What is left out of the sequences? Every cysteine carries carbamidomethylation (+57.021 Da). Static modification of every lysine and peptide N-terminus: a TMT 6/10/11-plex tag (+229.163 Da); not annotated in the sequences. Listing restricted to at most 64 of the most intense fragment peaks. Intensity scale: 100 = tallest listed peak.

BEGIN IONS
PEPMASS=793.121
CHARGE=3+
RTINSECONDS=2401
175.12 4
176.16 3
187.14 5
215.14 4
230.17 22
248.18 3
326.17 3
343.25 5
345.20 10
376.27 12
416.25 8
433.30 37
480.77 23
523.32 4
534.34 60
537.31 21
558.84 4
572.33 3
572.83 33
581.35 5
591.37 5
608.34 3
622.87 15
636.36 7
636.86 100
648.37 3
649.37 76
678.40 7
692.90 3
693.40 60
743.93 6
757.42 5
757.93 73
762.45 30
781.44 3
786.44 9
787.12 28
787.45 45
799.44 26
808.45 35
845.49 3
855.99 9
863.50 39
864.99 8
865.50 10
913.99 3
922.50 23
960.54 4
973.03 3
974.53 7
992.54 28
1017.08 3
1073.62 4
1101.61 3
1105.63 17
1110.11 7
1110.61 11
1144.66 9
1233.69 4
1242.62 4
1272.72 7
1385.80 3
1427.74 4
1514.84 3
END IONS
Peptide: DKEELAQLETLDTGK (99%)
Mods: only the fixed ones
Share of listed intensity explained: 88%
Cleavages seen: 13 of 14
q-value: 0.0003
From protein: Betaine-aldehyde dehydrogenase (betB, A0ABX6NKS1)
Precursor neutral mass: 2376.341 Da
Residues the ladder does not order: K2-E3
Fragment assignments: b7(2+) 636.86 | y4 649.37 | b9(2+) 757.93 | b8(2+) 693.40 | y3 534.34 | precursor-NH3(3+) 787.45 | y6 863.50 | y2 433.30 | b10(2+) 808.45 | b6(2+) 572.83 | y5 762.45 | y7 992.54 | precursor-H2O(3+) 787.12 | b10-H2O(2+) 799.44 | b12(2+) 922.50 | b4(2+) 480.77 | cleaved tag 230.17 | b5(2+) 537.31 | y8 1105.63 | y1 376.27 | b1 345.20 | b11(2+) M+1 865.50 | b6 1144.66 | b11-H2O(2+) 855.99 | b11(2+) 864.99 | b3(2+) 416.25 | b7 1272.72 | y7-H2O 974.53 | internal-TL-CO 187.14 | b5 1073.62 | internal-TL 215.14 | y9 1233.69 | b4 960.54 | b8 1385.80 | b13(2+) 973.03 | b12-NH3(2+) 913.99 | y14(2+) 1017.08 | y9-H2O(2+) 608.34 | b9 1514.84 | y6-H2O 845.49

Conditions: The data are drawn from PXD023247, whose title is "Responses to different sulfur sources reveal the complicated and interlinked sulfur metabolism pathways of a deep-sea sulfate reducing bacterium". The specimen is from Oceanidesulfovibrio marinus. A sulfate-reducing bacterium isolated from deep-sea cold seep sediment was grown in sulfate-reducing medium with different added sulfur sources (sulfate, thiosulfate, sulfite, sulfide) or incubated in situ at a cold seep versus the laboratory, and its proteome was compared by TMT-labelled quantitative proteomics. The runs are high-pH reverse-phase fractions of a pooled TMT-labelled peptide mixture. The sample: run type: fraction series; strain: CS1; material: cells. The peptides come from proteins digested with trypsin. Instrument = Q Exactive Plus; fragmentation = HCD.